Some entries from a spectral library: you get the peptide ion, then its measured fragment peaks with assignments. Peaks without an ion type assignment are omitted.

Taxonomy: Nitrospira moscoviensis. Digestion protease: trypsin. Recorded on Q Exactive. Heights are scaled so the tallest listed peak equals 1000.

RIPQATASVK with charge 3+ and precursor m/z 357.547
86.097 : 1000 imm L/I
270.191 : 540 b2
84.045 : 461 imm Q-NH3
129.102 : 333 y1-H2O
147.112 : 317 y1
84.081 : 308 imm K-NH3
242.197 : 175 a2
130.086 : 121 y1-NH3
175.118 : 117 b3-H2O^2+
333.213 : 90 y3
495.300 : 88 b4
404.248 : 88 y4
112.087 : 82 imm R-NH3
246.180 : 67 y2
505.294 : 61 y5
467.305 : 60 a4
184.125 : 53 b3^2+
258.144 : 51 int. ASV
101.071 : 48 imm Q
576.324 : 48 y6
Estimated confidence: 0.99

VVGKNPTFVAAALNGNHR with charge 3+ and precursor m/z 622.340
171.148 : 1000 a2
597.281 : 845 y5
923.475 : 668 y9
781.401 : 632 y7
852.440 : 525 y8
710.368 : 521 y6
483.239 : 449 y4
186.123 : 421 int. GK
199.143 : 406 b2
175.118 : 373 y1
843.469 : 299 b8
1022.550 : 191 y10
471.775 : 149 b9^2+
507.290 : 142 b10^2+
1367.702 : 141 y13
247.144 : 137 int. FV
826.449 : 132 b8-NH3
346.175 : 130 int. PTF
422.241 : 120 b8^2+
1270.651 : 111 y12
696.401 : 109 b7
580.254 : 104 y5-NH3
199.106 : 102 int. PT
498.304 : 102 b5
312.174 : 101 y2
391.207 : 100 y7^2+
684.357 : 95 y13^2+
214.117 : 92 int. AAA
295.147 : 90 y2-NH3
678.389 : 89 b7-H2O
171.112 : 83 int. VA
445.239 : 83 int. PTFV
413.237 : 83 b8-H2O^2+
181.096 : 77 int. PT-H2O
Estimated confidence: 0.99